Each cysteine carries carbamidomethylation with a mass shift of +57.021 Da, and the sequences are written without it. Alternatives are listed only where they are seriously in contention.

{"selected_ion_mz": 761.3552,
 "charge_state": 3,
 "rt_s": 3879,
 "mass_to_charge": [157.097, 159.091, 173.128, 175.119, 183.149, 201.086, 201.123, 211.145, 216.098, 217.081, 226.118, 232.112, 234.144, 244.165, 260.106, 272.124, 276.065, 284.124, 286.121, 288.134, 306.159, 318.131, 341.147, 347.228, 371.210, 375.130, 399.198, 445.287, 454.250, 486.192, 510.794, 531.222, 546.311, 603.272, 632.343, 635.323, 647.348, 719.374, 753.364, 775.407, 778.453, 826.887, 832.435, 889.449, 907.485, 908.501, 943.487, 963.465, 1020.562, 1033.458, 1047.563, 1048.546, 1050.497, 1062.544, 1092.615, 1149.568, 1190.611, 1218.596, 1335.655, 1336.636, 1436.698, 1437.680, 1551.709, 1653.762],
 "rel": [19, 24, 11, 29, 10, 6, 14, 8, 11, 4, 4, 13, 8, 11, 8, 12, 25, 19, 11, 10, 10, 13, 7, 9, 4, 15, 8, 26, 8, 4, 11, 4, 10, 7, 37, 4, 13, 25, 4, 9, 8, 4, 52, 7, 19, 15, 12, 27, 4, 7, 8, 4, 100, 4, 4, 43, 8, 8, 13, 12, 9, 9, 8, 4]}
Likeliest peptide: unknown

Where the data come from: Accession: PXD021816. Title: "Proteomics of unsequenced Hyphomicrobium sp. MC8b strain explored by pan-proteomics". Biological source: Hyphomicrobium sp. MC8b. Sample details: strain: MC8b; material: cells; medium: mineral minimal medium; time: exponential phase; genome: PRJEB40967. The protein sample was treated with trypsin for digestion. The instrument was Q Exactive HF.